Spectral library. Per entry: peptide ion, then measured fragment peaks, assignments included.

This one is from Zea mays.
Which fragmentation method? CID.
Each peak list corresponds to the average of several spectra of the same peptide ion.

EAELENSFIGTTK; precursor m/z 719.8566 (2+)
#1 312.113,17 (b_3-H2O+)
#2 330.123,36 (b_3+)
#3 349.201,7 (y_3+)
#4 372.169,7 (int. ELE)
#5 397.201,12
#6 406.222,47 (y_4+)
#7 415.212,7 (a_4+)
#8 425.196,19 (b_4-H2O+)
#9 443.206,16 (b_4+)
#10 519.305,26 (y_5+)
#11 554.237,15 (b_5-H2O+)
#12 555.286,8 (y_10++)
#13 572.247,17 (b_5+)
#14 619.807,10 (y_11++)
#15 666.371,30 (y_6+)
#16 668.279,6 (b_6-H2O+)
#17 686.289,7 (b_6+)
#18 701.834,6
#19 702.332,9
#20 710.840,10 (parent-H2O++)
#21 711.335,10 (parent-NH3++)
#22 737.299,8
#23 753.403,50 (y_7+)
#24 755.309,12 (b_7-H2O+)
#25 849.434,7 (y_8-H2O+)
#26 850.421,14 (y_8-NH3+)
#27 867.444,100 (y_8+)
#28 884.365,6
#29 885.359,6
#30 978.475,13 (y_9-H2O+)
#31 979.467,19 (y_9-NH3+)
#32 996.485,93 (y_9+)
#33 1109.569,43 (y_10+)
#34 1238.608,15 (y_11+)
Conf.: secure, 99%